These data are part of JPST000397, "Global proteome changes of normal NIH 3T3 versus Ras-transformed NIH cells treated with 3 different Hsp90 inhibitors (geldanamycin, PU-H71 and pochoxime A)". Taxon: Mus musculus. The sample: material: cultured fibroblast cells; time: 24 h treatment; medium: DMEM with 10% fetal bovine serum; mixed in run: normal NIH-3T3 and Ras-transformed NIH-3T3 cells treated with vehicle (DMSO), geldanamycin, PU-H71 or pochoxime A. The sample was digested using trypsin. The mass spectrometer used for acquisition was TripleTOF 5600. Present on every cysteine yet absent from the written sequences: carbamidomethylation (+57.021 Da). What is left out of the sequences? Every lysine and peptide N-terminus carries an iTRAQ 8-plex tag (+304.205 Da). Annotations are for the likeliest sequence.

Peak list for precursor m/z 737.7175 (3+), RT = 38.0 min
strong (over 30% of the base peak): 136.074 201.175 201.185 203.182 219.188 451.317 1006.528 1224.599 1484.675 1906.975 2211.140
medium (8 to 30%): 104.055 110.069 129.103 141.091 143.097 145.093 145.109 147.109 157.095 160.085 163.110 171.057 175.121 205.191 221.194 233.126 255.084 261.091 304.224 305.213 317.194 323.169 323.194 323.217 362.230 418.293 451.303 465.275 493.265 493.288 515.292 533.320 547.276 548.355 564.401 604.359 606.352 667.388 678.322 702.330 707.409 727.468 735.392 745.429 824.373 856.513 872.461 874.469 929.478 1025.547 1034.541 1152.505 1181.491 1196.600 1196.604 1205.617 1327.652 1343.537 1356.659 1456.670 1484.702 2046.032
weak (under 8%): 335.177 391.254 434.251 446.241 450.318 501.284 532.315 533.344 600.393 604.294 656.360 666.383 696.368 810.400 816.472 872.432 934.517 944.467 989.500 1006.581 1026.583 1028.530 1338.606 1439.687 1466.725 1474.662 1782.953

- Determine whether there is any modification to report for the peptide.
  Modifications to report: none.

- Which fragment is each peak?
  451.317 = y1 +K, 564.401 = y2 +L, 727.468 = y3 +Y, 856.513 = y4 +E, 1205.617 = y7 +SMM, 362.230 = b1 +G, 493.265 = b2 +M, 606.352 = b3 +L, 1006.528 = b6 +RED, 547.276 = b7 2+ +S, 1224.599 = b8 +M, 678.322 = b9 2+ +M, 1484.675 = b10 +E, 824.373 = b11 2+ +Y, 745.429 = b4-NH3, 874.469 = b5-NH3, 989.500 = b6-NH3, 604.294 = b8-NH3 2+, 1338.606 = b9-NH3, 465.275 = a2, 1196.604 = a8, 2211.140 = p, 104.055 = Imm-M, 136.074 = Imm-Y, 305.213 = cleaved tag

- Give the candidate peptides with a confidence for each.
  GMLREDSMMEYLK
Est. probability: 99%

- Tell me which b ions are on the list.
  b1, b2, b3, b6, b7, b8, b9, b10 and b11.

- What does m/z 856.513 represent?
  The ion at m/z 856.513 is y4, corresponding to the last 4 residues (EYLK), charge 1+.

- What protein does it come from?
  Radixin (Rdx, P26043), residues 181 to 193.

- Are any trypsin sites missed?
  1, located after R4.